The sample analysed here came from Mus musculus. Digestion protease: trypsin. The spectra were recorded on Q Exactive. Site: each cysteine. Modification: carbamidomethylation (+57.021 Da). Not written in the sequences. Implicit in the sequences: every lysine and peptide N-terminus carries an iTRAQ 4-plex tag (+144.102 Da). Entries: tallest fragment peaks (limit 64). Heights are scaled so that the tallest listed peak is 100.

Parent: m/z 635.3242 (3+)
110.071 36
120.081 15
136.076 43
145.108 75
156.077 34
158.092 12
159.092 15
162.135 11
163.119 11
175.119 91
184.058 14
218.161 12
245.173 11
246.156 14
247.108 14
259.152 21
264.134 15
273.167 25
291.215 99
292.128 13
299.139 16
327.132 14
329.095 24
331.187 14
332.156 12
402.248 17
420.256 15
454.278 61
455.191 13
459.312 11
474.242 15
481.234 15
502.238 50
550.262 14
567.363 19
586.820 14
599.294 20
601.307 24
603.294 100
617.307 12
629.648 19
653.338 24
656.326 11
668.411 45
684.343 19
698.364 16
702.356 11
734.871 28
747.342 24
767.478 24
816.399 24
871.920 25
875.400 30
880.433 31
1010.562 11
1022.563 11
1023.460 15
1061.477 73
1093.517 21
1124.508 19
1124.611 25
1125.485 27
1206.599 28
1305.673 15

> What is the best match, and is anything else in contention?
QYYVLCNNREEK (99%)

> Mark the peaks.
- immonium Y, 136.08
- whole tag, 145.11
- a1, 245.17
- b1, 273.17
- y1, 291.22
- y2-H2O, 402.25
- y2, 420.26
- b3, 599.29
- prec-NH3^3+, 629.65
- y9^2+, 653.34
- b4, 698.36
- y10^2+, 734.87
- y11^2+, 816.40
- y7, 1093.52
- y8, 1206.60
- y9, 1305.67

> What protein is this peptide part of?
ATP-dependent RNA helicase DDX19A (Ddx19a, Q61655), residues 308 to 319; the same sequence is also encoded elsewhere (other genes: 1).

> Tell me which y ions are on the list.
y1, y2, y7, y8, y9, y10 and y11.